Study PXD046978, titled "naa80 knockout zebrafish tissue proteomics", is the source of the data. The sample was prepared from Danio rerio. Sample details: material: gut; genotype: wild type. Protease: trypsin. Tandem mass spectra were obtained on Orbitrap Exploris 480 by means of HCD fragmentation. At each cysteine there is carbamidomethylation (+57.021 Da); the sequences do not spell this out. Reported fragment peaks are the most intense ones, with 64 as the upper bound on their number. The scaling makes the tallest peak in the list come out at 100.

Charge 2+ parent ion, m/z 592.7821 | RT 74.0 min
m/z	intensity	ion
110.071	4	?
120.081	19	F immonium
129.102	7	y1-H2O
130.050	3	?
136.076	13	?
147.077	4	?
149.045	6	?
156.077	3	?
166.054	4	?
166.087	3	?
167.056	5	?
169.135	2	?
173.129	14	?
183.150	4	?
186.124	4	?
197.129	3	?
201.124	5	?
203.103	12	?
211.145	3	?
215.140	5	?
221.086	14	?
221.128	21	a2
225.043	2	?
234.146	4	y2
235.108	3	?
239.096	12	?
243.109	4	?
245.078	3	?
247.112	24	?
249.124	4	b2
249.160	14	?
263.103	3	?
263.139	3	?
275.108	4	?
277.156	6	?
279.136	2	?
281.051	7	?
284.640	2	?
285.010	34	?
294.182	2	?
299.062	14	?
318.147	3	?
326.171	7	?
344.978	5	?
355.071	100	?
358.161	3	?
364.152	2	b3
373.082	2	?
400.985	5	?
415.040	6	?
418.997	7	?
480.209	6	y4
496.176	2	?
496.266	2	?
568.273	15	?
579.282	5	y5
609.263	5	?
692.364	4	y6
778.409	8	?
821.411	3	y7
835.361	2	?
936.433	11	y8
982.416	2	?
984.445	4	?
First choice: TFDEIVMDSK, 99%
Mods: none; Monoisotopic mass: 1183.5431 Da; Error: +5.5 ppm; Explained intensity: 17%; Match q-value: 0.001; Protein: Protein disulfide-isomerase A4 (pdia4, Q1ECX9); Protein positions: 531-540; Precursor neutral mass: 1183.550 Da